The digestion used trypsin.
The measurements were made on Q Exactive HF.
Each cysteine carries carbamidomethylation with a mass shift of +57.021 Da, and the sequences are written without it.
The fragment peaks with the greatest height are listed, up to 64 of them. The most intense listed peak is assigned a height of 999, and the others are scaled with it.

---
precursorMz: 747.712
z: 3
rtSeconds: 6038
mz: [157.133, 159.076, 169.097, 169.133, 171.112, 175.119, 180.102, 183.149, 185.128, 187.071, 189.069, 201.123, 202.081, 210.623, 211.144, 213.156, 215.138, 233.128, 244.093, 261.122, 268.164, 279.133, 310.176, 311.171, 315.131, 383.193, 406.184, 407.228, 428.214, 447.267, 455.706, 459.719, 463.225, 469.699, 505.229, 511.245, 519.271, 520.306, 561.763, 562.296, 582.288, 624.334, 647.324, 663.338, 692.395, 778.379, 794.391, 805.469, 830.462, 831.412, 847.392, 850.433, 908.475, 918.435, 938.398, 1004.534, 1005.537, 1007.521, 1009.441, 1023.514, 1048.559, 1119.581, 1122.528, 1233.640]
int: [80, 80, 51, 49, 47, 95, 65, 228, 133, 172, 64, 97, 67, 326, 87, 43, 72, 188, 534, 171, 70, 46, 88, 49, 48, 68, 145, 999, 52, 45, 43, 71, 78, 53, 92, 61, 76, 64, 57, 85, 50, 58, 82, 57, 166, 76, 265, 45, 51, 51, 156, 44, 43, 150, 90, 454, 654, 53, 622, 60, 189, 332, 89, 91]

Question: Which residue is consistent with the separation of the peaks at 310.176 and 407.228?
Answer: The difference is 97.052, which corresponds to proline (P), residue mass 97.053.

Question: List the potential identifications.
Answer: N(+0.98)PIHVTDCALAGADIATIPYK, probability 90%

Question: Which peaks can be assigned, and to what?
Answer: 310.176 [y2] | 407.228 [y3] | 520.306 [y4] | 311.171 [y5^2] | 692.395 [y6] | 805.469 [y7] | 1048.559 [y10] | 1119.581 [y11] | 463.225 [b4] | 562.296 [b5] | 663.338 [b6] | 778.379 [b7] | 938.398 [b8] | 469.699 [b8^2] | 1009.441 [b9] | 505.229 [b9^2] | 1122.528 [b10] | 561.763 [b10^2] | 831.412 [y16-H2O^2] | 244.093 [internal GAD] | 315.131 [internal AGAD] | 447.267 [internal PIHV]

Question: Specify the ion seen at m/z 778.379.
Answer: The ion b7 accounts for m/z 778.379: the first 7 residues (NPIHVTD), charge 1+.

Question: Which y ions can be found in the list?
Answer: y2, y3, y4, y5, y6, y7, y10 and y11.

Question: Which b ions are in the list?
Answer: b4, b5, b6, b7, b8, b9 and b10.

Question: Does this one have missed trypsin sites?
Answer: None present.